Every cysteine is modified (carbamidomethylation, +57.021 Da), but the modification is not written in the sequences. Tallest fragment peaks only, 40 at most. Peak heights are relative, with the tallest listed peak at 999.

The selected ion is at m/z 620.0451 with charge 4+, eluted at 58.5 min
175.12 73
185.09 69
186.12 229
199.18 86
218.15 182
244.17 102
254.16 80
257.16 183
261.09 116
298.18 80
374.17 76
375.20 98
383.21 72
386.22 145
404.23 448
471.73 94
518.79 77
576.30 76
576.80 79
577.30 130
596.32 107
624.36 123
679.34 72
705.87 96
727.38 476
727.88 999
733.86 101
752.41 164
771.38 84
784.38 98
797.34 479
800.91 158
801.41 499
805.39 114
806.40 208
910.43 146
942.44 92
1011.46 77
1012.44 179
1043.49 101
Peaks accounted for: 175.12: y1, 383.21: y3, 624.36: y5, 752.41: y6, 518.79: y9(2+), 576.30: y10(2+), 733.86: y13(2+), 784.38: y14(2+), 254.16: b2, 797.34: b7, 910.43: b8, 1011.46: b9, 576.80: y10(2+) 13C
Candidate: RPSPEDDLTDAEN[Deamidated]GNIQLQAHR - very likely
Elemental formula: C101H161N33O40
Explained intensity: 24%
Cleavages seen: 10 of 21
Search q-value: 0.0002
Order taken from the database: R1-P2, S3-D7, D10-E12, G14-I16, L18-Q19, A20-H21

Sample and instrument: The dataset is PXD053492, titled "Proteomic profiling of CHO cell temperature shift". Sample origin: Cricetulus griseus. Sample conditions: strain: CHO-K1 (monoclonal antibody producing); material: cells; medium: SFM-II; treatment: temperature shift to 31 °C. Protease: trypsin. Which instrument and fragmentation? Orbitrap Eclipse and HCD.